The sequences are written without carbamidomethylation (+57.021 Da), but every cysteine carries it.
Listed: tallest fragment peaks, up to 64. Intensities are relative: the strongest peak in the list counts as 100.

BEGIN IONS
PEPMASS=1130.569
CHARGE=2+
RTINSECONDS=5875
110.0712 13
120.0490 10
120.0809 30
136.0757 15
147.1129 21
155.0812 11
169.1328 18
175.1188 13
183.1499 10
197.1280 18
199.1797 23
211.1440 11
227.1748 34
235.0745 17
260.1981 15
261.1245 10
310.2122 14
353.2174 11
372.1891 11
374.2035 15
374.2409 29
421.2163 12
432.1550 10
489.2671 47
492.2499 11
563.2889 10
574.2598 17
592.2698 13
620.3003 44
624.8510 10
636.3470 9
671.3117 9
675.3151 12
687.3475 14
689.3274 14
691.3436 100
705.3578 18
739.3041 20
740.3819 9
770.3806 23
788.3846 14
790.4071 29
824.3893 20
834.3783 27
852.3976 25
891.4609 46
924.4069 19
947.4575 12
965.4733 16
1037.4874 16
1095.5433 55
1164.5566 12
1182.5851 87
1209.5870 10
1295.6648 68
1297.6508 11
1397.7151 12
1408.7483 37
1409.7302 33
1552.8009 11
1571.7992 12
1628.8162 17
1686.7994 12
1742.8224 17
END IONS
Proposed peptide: LLM[+15.9949]SGGGGYLLSGFTVAMDNLK, secure
Chemical formula: C100H162N24O31S2
Theoretical neutral mass: 2259.1279 Da
Intensity explained: 65%
Cleavages seen: 16 of 21
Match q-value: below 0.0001
Protein's organism: Homo sapiens
Neutral mass: 2259.123 Da
Residues the ladder does not order: S4-G7, G13-F14
Peak labels:
120.0809	imm(F)
136.0757	imm(Y)
147.1129	y1
199.1797	a2
227.1748	b2
235.0745	int(M[+15.9949]S)
260.1981	y2
261.1245	int(LM[+15.9949])
310.2122	b3-CH4SO
374.2035	b3
374.2409	y3
432.1550	int(AMDN)
489.2671	y4
620.3003	y5
671.3117	b8-H2O
689.3274	b8
691.3436	y6
790.4071	y7
834.3783	b9-H2O
852.3976	b9
891.4609	y8
947.4575	b10-H2O
965.4733	b10
1095.5433	y10
1164.5566	y11-H2O
1182.5851	y11
1295.6648	y12
1408.7483	y13
1571.7992	y14
1628.8162	y15

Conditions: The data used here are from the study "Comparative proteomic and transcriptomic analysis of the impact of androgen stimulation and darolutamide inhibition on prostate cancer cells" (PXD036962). Source organism: Homo sapiens. The protein sample was treated with trypsin for digestion. Instrument: Q Exactive Plus; fragmentation: HCD.